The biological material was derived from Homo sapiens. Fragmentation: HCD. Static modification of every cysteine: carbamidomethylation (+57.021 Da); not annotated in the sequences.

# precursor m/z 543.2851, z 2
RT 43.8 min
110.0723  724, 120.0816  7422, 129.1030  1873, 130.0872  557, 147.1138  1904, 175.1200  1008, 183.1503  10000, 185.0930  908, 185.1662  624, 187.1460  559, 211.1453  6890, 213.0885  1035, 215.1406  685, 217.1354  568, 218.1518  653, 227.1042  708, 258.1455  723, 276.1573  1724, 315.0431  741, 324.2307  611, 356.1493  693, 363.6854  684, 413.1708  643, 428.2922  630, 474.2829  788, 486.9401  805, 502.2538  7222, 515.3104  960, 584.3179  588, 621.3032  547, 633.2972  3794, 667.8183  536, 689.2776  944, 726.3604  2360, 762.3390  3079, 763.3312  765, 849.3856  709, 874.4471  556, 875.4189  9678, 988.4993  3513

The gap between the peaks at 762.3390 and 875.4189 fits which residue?
A gap of 113.0799 fits leucine or isoleucine (L/I), residue mass 113.0841.

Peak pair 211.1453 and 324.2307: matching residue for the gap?
The observed gap, 113.0854, agrees with the residue mass of leucine or isoleucine (L/I), 113.0841.

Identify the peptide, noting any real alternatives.
PLLEMPEEK
Certainty: 99%

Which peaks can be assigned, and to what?
129.1030  y1-H2O
130.0872  y1-NH3
147.1138  y1
183.1503  a2
211.1453  b2
227.1042  PE internal
258.1455  y2-H2O
276.1573  y2
324.2307  b3
356.1493  PEE internal
502.2538  y4
584.3179  b5
633.2972  y5
762.3390  y6
875.4189  y7

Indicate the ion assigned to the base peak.
The signal at m/z 183.1503 is annotated a2: the first 2 residues (PL), charge 1+, minus CO.

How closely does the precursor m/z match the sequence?
The calculated m/z comes out at 543.2810, for an error of +7.5 ppm.